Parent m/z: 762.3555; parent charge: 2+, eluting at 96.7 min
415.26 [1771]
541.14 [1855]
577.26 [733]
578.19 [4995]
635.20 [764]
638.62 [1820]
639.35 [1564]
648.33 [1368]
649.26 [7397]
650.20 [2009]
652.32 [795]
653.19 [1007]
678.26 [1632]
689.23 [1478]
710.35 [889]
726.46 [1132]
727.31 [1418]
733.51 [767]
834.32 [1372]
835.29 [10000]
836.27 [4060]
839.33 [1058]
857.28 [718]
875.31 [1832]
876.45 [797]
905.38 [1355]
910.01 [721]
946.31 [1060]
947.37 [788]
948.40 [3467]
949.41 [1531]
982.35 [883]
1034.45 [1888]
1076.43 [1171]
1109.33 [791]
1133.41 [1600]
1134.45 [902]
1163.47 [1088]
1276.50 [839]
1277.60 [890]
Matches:
  DSSTGQLWAYTER[Label:13C(6)15N(4)], probability 0.99
Modified residues: a heavy SILAC label on R13
Share of listed intensity explained: 65%
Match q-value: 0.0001
Protein: Vacuolar protein sorting-associated protein 18 homolog (VPS18, Q9P253)
Species: Homo sapiens
Precursor neutral mass: 1522.696 Da
Residues the ladder does not order: D1-T4, T11-R13
Identified fragments:
415.26 [1771] [y3]
541.14 [1855] [?]
577.26 [733] [?]
578.19 [4995] [y4]
635.20 [764] [?]
638.62 [1820] [?]
639.35 [1564] [?]
648.33 [1368] [?]
649.26 [7397] [y5]
650.20 [2009] [y5 13C]
652.32 [795] [y11-H2O++]
653.19 [1007] [?]
678.26 [1632] [?]
689.23 [1478] [b7]
710.35 [889] [?]
726.46 [1132] [?]
727.31 [1418] [?]
733.51 [767] [?]
834.32 [1372] [?]
835.29 [10000] [y6]
836.27 [4060] [y6 13C]
839.33 [1058] [?]
857.28 [718] [b8-H2O]
875.31 [1832] [b8]
876.45 [797] [b8 13C]
905.38 [1355] [?]
910.01 [721] [?]
946.31 [1060] [b9]
947.37 [788] [b9 13C]
948.40 [3467] [y7]
949.41 [1531] [y7 13C]
982.35 [883] [?]
1034.45 [1888] [?]
1076.43 [1171] [y8]
1109.33 [791] [b10]
1133.41 [1600] [y9]
1134.45 [902] [y9 13C]
1163.47 [1088] [?]
1276.50 [839] [?]
1277.60 [890] [?]

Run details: The sample is from Homo sapiens. Proteins were cut into peptides with trypsin. MS/MS on LTQ Orbitrap Velos, fragmentation by CID. Fragment tolerance: 0.5 m/z.